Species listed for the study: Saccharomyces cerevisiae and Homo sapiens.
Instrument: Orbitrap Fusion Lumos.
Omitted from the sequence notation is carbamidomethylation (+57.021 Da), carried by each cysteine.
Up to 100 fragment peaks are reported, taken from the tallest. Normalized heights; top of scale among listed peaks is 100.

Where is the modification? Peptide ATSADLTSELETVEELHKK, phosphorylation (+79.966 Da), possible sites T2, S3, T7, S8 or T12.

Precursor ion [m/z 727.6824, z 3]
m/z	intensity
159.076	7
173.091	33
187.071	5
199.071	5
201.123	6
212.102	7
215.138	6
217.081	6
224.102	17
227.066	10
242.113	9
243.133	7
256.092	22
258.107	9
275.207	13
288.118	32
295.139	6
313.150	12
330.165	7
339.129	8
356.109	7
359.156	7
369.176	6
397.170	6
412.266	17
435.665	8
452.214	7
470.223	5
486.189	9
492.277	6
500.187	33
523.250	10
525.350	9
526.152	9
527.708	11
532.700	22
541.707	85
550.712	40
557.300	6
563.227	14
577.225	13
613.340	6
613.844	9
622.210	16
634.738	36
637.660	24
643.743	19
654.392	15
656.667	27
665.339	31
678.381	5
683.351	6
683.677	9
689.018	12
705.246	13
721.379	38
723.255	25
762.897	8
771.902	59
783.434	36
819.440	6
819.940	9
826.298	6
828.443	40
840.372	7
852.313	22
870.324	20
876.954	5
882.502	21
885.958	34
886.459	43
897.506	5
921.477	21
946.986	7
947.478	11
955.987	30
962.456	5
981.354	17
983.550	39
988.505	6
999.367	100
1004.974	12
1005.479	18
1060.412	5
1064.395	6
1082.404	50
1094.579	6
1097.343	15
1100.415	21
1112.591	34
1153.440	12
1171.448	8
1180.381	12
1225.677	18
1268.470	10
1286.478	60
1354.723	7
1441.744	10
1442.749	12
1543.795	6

The site is S3, and the peptide is written ATS(+79.97)ADLTSELETVEELHKK. Modification at S3 explains b2 at 173.091 and y17(2+) at 1004.974; modification at T2 does not. The fragment evidence, y13(2+) at 771.902, y14(2+) at 828.443 and y15(2+) at 885.958, agrees with S3 but not with T7. y12(2+) at 721.379, y13(2+) at 771.902 and y14(2+) at 828.443 can be matched with the modification on S3, but not with it on S8.

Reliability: 99%
Annotated peaks: 173.091 = b2, 242.113 = b3-98, 275.207 = y2, 313.150 = b4-98, 330.165 = int(DLT), 412.266 = y3, 492.277 = y8(2+), 525.350 = y4, 526.152 = b5, 613.340 = y10(2+), 654.392 = y5, 721.379 = y12(2+), 762.897 = y13-18(2+), 771.902 = y13(2+), 783.434 = y6, 819.440 = y14-18(2+), 819.940 = y14-18(2+) 13C, 828.443 = y14(2+), 876.954 = y15-18(2+), 882.502 = y7, 885.958 = y15(2+), 886.459 = y15(2+) 13C, 921.477 = y16(2+), 955.987 = y17-98(2+), 983.550 = y8, 1004.974 = y17(2+), 1005.479 = y17(2+) 13C, 1094.579 = y9-18, 1112.591 = y9, 1225.677 = y10, 1354.723 = y11, 1441.744 = y12, 1442.749 = y12 13C